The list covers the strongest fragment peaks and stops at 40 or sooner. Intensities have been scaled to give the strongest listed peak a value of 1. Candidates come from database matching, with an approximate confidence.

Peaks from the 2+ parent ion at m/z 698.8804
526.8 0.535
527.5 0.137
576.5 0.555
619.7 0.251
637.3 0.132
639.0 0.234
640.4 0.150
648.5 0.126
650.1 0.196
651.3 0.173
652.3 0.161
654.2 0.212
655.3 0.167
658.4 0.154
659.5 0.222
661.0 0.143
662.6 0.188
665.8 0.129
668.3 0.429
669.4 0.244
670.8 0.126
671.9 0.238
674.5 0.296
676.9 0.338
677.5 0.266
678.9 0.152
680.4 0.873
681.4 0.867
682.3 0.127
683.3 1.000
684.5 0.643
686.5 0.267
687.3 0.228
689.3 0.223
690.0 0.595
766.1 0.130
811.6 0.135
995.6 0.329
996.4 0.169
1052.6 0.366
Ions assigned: y6+ (683.3), p-H2O++ (690.0), y11++ (576.5), y10++ (526.8), y10+ (1052.6), y9+ (995.6), y9+ iso1 (996.4), y7+ or b8+ (811.6)
Rank 1: [+57.0215]-TSVGPSKPVSQPR
ID confidence: moderate, 65%
Precursor neutral mass: 1395.746 Da

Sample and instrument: The sample was sourced from Mus musculus. Peptides were produced with trypsin as the protease. Instrument | LTQ Orbitrap. Fragment m/z values are accurate only to about 0.5.